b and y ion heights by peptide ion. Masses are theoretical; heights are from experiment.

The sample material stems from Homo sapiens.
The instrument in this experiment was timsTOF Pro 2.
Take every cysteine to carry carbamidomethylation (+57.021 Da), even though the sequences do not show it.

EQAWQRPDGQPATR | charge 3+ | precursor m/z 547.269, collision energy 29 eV
329.146 (586) [b3] 347.204 (207) [y3] 444.257 (259) [y4] 499.262 (638) [y9^2+] 563.292 (1000) [y10^2+]
629.337 (405) [y6] 656.331 (474) [y11^2+] 691.850 (466) [y12^2+] 841.416 (336) [y8]

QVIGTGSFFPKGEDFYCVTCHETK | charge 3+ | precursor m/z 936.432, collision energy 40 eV
674.293 (496) [y5] 730.303 (85) [y11^2+] 775.340 (205) [y6] 805.896 (239) [b15^2+] 874.409 (120) [y7]
887.382 (85) [y14^2+] 935.909 (308) [y15^2+] 967.443 (248) [b17^2+] 1009.443 (1000) [y16^2+] 1082.977 (179) [y17^2+]
1155.004 (530) [y19^2+] 1162.625 (367) [b11] 1205.528 (273) [y20^2+] 1234.038 (667) [y21^2+] 1290.580 (504) [y22^2+]

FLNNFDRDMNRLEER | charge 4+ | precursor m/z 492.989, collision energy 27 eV
304.162 (483) [y2] 351.698 (417) [y5^2+] 408.720 (461) [y6^2+] 433.204 (330) [y3] 474.240 (1000) [y7^2+]
531.753 (286) [y8^2+] 546.288 (450) [y4] 854.895 (561) [y13^2+]

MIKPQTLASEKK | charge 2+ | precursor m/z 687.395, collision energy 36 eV
245.132 (704) [b2] 373.227 (889) [b3] 404.250 (173) [y3] 470.280 (1000) [b4] 491.282 (580) [y4]
562.320 (753) [y5] 598.338 (370) [b5] 699.386 (420) [b6] 776.451 (296) [y7] 812.470 (123) [b7]
904.510 (296) [y8] 1001.563 (975) [y9] 1129.658 (173) [y10] 1227.677 (123) [b11] 1242.742 (309) [y11]

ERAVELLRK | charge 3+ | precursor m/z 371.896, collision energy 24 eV
286.151 (489) [b2] 303.214 (372) [y2] 357.188 (245) [b3] 416.298 (1000) [y3] 456.257 (532) [b4]
484.288 (745) [b8^2+] 529.382 (436) [y4] 658.425 (223) [y5]

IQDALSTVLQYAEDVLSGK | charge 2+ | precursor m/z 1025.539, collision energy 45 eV
204.134 (62) [y2] 242.150 (298) [b2] 291.166 (390) [y3] 357.177 (300) [b3] 404.250 (430) [y4]
428.214 (1000) [b4] 503.319 (271) [y5] 541.298 (540) [b5] 618.346 (312) [y6] 628.330 (162) [b6]
729.378 (84) [b7] 747.388 (333) [y7] 818.425 (349) [y8] 828.446 (207) [b8] 941.530 (157) [b9]
981.489 (403) [y9] 1069.589 (98) [b10] 1109.547 (333) [y10] 1222.631 (622) [y11] 1232.652 (109) [b11]
1303.689 (77) [b12] 1321.700 (292) [y12] 1422.747 (143) [y13] 1432.732 (50) [b13] 1509.780 (410) [y14]
1547.759 (125) [b14] 1622.864 (94) [y15] 1646.827 (20) [b15] 1693.901 (18) [y16]

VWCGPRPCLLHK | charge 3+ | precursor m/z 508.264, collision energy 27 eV
284.172 (323) [y2] 286.155 (131) [b2] 446.186 (217) [b3] 510.340 (111) [y4] 510.792 (51) [y8^2+]
539.303 (333) [y9^2+] 619.318 (1000) [y10^2+] 620.310 (273) [b10^2+] 712.358 (242) [y11^2+] 767.423 (212) [y6]
1077.599 (212) [y9] 1237.629 (51) [y10]

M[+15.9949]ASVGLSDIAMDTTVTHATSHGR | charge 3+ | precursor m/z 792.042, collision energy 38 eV
219.080 (567) [b2] 306.112 (767) [b3] 369.199 (489) [y3] 405.180 (267) [b4] 456.231 (256) [y4]
462.202 (256) [b5] 557.279 (378) [y5] 584.297 (233) [y11^2+] 628.316 (1000) [y6] 641.810 (600) [y12^2+]
662.318 (578) [b7] 707.331 (522) [y13^2+] 742.849 (378) [y14^2+] 765.375 (755) [y7] 777.345 (333) [b8]
799.391 (144) [y15^2+] 856.905 (578) [y16^2+] 866.423 (533) [y8] 900.421 (522) [y17^2+] 956.963 (711) [y18^2+]
959.948 (467) [b19^2+] 965.491 (444) [y9] 985.473 (122) [y19^2+] 1035.008 (233) [y20^2+] 1078.524 (956) [y21^2+]
1114.042 (278) [y22^2+] 1167.587 (322) [y11] 1282.613 (300) [y12] 1413.654 (745) [y13] 1484.691 (256) [y14]

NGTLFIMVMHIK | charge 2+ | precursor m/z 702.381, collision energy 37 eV
260.197 (784) [y2] 273.119 (1000) [b3] 397.256 (274) [y3] 528.296 (921) [y4] 627.365 (235) [y5]
758.405 (196) [y6] 871.489 (471) [y7] 1018.558 (706) [y8] 1131.642 (431) [y9] 1289.711 (196) [y11]